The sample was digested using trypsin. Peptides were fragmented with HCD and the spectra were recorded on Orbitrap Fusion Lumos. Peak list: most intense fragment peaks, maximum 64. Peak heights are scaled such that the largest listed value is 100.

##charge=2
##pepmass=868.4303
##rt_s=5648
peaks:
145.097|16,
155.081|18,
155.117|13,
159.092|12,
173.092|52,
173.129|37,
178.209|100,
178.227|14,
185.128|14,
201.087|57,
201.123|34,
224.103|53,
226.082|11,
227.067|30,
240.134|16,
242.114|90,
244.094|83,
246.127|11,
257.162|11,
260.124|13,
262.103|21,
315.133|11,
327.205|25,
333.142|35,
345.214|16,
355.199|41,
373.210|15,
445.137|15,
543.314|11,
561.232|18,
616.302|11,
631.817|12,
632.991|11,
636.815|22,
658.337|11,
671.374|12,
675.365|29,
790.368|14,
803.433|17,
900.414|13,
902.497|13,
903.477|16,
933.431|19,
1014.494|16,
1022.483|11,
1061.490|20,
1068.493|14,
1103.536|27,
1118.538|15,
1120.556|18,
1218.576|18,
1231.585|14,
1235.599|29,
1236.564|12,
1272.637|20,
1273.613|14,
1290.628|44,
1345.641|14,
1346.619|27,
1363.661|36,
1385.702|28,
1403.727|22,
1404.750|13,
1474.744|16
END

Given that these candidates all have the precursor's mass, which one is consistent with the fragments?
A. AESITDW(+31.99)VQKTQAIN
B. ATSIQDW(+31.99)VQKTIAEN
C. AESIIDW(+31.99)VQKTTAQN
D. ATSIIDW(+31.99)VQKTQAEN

Select B (ATSIQDW(+31.99)VQKTIAEN).

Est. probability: 90%
Fragment annotation: 262.103 (y2 +EN), 333.142 (y3 +A), 675.365 (y6 +KTI), 803.433 (y7 +Q), 902.497 (y8 +V), 1120.556 (y9 +W(+31.99)), 1235.599 (y10 +D), 1363.661 (y11 +Q), 173.092 (b2 +AT), 260.124 (b3 +S), 373.210 (b4 +I), 616.302 (b6 +QD), 933.431 (b8 +W(+31.99)V), 1061.490 (b9 +Q), 1290.628 (b11 +KT), 1403.727 (b12 +I), 1474.744 (b13 +A), 244.094 (y2-H2O), 315.133 (y3-H2O), 658.337 (y6-NH3), 1103.536 (y9-NH3), 1218.576 (y10-NH3), 1345.641 (y11-H2O), 1346.619 (y11-NH3), 155.081 (b2-H2O), 242.114 (b3-H2O), 355.199 (b4-H2O), 1272.637 (b11-H2O), 1273.613 (b11-NH3), 636.815 (b11-H2O++), 1385.702 (b12-H2O), 145.097 (a2), 345.214 (a4), 173.129 (internal SI-CO), 185.128 (internal IA), 201.087 (internal AE), 201.123 (internal SI), 257.162 (internal QK), 561.232 (internal QDW(+31.99)V), 159.092 (immonium W)